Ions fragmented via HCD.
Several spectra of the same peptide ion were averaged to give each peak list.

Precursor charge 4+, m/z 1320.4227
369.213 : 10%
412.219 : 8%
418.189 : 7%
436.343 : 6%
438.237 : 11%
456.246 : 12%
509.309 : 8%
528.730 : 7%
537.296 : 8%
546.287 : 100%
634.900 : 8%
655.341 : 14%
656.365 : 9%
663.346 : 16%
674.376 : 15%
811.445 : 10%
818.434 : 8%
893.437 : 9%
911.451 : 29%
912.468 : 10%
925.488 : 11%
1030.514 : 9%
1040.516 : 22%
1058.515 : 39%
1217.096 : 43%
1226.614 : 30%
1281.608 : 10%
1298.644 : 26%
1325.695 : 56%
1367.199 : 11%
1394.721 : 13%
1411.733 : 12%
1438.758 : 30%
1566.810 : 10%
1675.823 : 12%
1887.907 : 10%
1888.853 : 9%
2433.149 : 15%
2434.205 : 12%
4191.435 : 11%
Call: SGALTSGVHTFPAVLQSSGLYSLSSVVTVPSSSLGTQTYIC[Carbamidomethyl]NVNHKPSNTK
How sure: 90%
Other contenders: none in contention
Chemical formula: C230H369N63O77S
Theoretical neutral mass: 5277.6616 Da
Matched intensity: 84%
Order taken from the database: S1-T10, P12-A13, S17-V29, P30-Q37, T38-Y39, C41-V43, P47-K51
Labelled peaks:
369.213 : 10% <?>
412.219 : 8% <b(5)-H2O+>
418.189 : 7% <?>
436.343 : 6% <?>
438.237 : 11% <?>
456.246 : 12% <b(10)++>
509.309 : 8% <internal PAVLQ>
528.730 : 7% <?>
537.296 : 8% <?>
546.287 : 100% <y(5)+>
634.900 : 8% <?>
655.341 : 14% <b(8)-H2O+>
656.365 : 9% <y(6)-H2O+>
663.346 : 16% <b(14)++>
674.376 : 15% <y(6)+>
811.445 : 10% <y(7)+>
818.434 : 8% <b(17)-H2O++>
893.437 : 9% <b(10)-H2O+>
911.451 : 29% <b(10)+>
912.468 : 10% <b(10)+ isotope>
925.488 : 11% <y(8)+>
1030.514 : 9% <?>
1040.516 : 22% <b(11)-H2O+>
1058.515 : 39% <b(11)+>
1217.096 : 43% <y(22)++>
1226.614 : 30% <b(13)+>
1281.608 : 10% <y(11)-NH3+>
1298.644 : 26% <y(11)+>
1325.695 : 56% <b(14)+>
1367.199 : 11% <?>
1394.721 : 13% <y(12)-NH3+>
1411.733 : 12% <y(12)+>
1438.758 : 30% <b(15)+>
1566.810 : 10% <b(16)+>
1675.823 : 12% <y(14)+>
1887.907 : 10% <y(16)-NH3+>
1888.853 : 9% <?>
2433.149 : 15% <y(22)+>
2434.205 : 12% <?>
4191.435 : 11% <?>